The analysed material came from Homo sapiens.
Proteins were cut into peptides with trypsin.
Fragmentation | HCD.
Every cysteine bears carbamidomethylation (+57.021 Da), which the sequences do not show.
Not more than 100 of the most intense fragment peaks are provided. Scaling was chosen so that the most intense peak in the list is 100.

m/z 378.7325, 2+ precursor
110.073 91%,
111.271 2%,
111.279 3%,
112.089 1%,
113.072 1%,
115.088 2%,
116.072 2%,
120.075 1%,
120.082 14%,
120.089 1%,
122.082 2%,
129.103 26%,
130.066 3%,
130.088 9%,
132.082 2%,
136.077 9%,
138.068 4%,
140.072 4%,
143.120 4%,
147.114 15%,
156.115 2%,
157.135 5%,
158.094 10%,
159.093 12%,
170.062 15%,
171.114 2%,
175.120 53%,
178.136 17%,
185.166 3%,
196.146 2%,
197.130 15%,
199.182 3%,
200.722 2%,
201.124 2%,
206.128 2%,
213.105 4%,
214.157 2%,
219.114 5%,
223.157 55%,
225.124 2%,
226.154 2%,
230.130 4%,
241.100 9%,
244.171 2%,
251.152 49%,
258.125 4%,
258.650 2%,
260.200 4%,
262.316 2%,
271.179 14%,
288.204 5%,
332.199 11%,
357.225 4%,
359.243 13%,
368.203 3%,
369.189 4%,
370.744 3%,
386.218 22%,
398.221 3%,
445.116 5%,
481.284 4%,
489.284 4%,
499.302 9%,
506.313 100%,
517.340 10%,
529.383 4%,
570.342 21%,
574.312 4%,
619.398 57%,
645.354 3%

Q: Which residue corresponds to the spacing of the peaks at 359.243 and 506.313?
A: Measured gap 147.070 versus residue mass 147.068: a match to phenylalanine (F).

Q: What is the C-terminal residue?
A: Arginine (R).

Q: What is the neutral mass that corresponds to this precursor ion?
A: 755.450 Da, calculated as (m/z − 1.00728) × 2.

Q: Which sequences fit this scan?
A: HLFALR (confident, 98%)

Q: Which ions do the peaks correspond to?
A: 110.07 [immonium H], 112.09 [immonium R-17], 120.08 [immonium F], 158.09 [y1-17], 175.12 [y1], 219.11 [int FA], 223.16 [a2], 251.15 [b2], 271.18 [y2-17], 288.20 [y2], 332.20 [int LFA], 359.24 [y3], 398.22 [b3], 489.28 [y4-17], 506.31 [y4], 619.40 [y5]

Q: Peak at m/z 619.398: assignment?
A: m/z 619.398 corresponds to y5, i.e. the last 5 residues (LFALR), charge 1+.

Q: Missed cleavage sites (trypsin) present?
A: No missed sites.